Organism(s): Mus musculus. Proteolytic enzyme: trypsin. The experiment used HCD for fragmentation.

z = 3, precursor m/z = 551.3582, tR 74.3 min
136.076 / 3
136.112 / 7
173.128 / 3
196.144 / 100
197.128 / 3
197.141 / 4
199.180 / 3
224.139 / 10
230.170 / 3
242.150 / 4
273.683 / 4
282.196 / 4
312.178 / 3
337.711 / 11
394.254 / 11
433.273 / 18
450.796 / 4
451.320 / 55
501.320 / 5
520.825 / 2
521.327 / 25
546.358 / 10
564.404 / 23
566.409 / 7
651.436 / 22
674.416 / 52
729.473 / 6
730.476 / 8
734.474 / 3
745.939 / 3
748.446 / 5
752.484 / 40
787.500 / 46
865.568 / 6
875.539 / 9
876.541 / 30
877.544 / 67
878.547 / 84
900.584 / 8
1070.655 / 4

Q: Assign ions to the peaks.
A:
451.320  y1
674.416  b3
787.500  b4
752.484  y4
564.404  y2
651.436  y3
433.273  b1
546.358  b2
900.584  b5
865.568  y5
242.150  LQ internal
1070.655  b7-H2O
734.474  y4-H2O

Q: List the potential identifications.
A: (+304.21)-QLQLITSLK(+304.21) - 99%

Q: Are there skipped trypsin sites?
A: The peptide contains none.

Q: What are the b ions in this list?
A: b1, b2, b3, b4 and b5.

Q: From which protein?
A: Shootin-1 (Shtn1, Q8K2Q9), residues 9 to 17.

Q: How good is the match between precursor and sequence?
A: The error is -0.1 ppm, given a calculated m/z of 551.3583.